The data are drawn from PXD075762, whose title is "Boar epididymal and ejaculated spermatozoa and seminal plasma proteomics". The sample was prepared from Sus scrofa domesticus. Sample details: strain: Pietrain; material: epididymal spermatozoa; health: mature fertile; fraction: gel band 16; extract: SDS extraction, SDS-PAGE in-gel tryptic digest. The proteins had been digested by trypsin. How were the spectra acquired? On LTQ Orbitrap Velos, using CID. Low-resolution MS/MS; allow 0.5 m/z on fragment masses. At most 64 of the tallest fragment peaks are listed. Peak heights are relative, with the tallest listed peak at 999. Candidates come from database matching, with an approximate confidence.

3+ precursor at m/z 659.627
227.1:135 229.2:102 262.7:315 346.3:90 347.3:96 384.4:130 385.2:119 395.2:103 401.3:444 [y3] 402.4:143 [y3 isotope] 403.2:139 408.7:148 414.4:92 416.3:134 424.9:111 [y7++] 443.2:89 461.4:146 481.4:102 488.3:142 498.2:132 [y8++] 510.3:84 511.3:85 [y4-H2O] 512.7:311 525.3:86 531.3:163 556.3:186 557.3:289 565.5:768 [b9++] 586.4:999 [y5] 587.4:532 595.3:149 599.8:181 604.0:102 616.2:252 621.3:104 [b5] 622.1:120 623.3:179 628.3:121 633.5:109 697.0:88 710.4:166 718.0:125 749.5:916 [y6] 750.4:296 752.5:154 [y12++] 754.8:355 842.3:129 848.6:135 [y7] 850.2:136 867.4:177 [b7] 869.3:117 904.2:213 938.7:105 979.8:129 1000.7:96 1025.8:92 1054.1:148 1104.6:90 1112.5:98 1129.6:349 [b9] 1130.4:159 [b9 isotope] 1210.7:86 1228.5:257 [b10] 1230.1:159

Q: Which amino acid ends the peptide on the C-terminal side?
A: Arginine, written R.

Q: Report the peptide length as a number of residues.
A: 16 residues long.

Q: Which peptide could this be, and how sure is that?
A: QESEFFVDM(ox)VYGQPER (secure)

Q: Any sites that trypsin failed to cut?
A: No, none.

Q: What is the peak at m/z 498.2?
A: m/z 498.2: y8++, the last 8 residues (MVYGQPER), charge 2+.

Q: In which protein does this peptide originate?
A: Polycystin family receptor for egg jelly (A0A8D0Z542), residues 2218 to 2233 (other genes whose proteins hold it: 8).